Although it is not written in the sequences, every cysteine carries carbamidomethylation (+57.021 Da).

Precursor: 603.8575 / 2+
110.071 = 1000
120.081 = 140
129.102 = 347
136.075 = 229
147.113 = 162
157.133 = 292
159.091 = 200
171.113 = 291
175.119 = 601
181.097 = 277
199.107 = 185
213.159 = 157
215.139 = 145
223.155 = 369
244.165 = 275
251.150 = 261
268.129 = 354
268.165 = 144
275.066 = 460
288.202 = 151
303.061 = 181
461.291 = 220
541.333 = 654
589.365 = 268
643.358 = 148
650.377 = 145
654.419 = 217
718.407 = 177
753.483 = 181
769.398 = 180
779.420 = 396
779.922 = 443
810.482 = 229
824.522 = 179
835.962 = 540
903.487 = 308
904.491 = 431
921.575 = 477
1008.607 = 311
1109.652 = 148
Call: PTSPAVIPLSPK
Confidence: 0.99
PTMs: none
Formula: C56H95N13O16
Theoretical neutral mass: 1205.7020 Da
Error: -1.3 ppm
Share of listed intensity explained: 37%
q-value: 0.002
From protein: Nascent polypeptide-associated complex subunit alpha, muscle-specific form (NACA, E9PAV3)
Protein positions: 1402-1413
Taxon: Homo sapiens
Precursor neutral mass: 1205.700 Da
Order not shown by the fragments: P8-S10
Peak annotations: 129.102 = y1-H2O | 147.113 = y1 | 171.113 = a2 | 181.097 = b2-H2O | 199.107 = b2 | 244.165 = y2 | 268.129 = b3-H2O | 268.165 = internal PAV | 461.291 = y9++ | 541.333 = y5 | 654.419 = y6 | 753.483 = y7 | 824.522 = y8 | 921.575 = y9 | 1008.607 = y10 | 1109.652 = y11

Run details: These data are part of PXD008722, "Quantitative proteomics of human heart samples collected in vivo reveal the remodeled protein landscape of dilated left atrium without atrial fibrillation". Organism of origin: Homo sapiens. Experimental condition: material: right atrium biopsy; clinical group: mitral valve regurgitation; fraction: 10. The digesting enzyme was trypsin. Fragment spectra were generated by HCD and measured on Q Exactive.